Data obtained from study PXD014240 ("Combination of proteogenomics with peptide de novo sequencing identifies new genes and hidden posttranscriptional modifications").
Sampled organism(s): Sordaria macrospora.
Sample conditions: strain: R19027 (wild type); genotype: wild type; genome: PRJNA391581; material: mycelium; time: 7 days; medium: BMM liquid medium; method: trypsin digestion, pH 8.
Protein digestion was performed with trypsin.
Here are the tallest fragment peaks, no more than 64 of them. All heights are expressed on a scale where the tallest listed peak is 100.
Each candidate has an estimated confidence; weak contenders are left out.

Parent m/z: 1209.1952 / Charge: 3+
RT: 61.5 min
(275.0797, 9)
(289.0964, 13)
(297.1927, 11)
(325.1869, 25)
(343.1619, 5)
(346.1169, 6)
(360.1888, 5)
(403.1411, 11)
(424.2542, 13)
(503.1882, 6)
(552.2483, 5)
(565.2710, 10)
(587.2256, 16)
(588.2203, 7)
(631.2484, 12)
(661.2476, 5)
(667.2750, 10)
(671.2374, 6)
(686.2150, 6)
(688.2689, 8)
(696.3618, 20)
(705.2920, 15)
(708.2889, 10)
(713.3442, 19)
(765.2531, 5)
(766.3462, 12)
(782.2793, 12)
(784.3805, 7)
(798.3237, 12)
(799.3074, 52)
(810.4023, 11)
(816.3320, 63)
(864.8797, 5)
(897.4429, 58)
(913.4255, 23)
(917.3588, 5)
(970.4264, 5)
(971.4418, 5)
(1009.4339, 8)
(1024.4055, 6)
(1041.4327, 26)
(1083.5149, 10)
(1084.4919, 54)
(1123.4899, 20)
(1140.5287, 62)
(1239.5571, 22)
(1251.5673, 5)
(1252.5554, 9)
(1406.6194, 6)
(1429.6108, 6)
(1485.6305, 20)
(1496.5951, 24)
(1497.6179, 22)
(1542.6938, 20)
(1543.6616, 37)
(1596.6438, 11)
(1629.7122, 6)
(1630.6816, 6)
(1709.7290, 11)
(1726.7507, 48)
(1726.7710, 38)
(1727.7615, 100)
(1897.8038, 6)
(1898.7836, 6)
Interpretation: LDNC(cam)QGQPGAVVSSDAEGNPSGGC(cam)QGWSNGGHVDVI
Confidence: 0.90
Modifications: carbamidomethylation on C4 and carbamidomethylation on C24
Formula: C147H225N47O57S2
Theoretical neutral mass: 3624.5594 Da
Mass error: +1.2 ppm
Source protein: Uncharacterized protein (SMACR_03638, A0A8S9A1L0)
Taxon: Sordaria macrospora
Specificity: one end was not made by the enzyme
Residues the ladder does not order: L1-N3, P8-A10, S13-E17, G18-N19, G23-G26, G30-I36
Annotated peaks: 275.0797 int NC(cam), 289.0964 int C(cam)Q, 325.1869 int PGAV, 343.1619 b(3), 346.1169 int C(cam)QG, 403.1411 int SDAE, 424.2542 int PGAVV, 503.1882 b(4), 631.2484 b(5), 671.2374 b(6)-NH3, 688.2689 b(6), 696.3618 y(7), 798.3237 b(7)-H2O, 799.3074 b(7)-NH3, 810.4023 y(8), 816.3320 b(7), 897.4429 y(9), 1024.4055 b(10)-NH3, 1041.4327 b(10), 1083.5149 y(10), 1123.4899 b(11)-NH3, 1140.5287 b(11), 1239.5571 b(12), 1251.5673 y(12)-NH3, 1485.6305 y(14), 1542.6938 y(15), 1629.7122 y(16), 1709.7290 y(17)-NH3, 1726.7507 y(17), 1897.8038 y(19)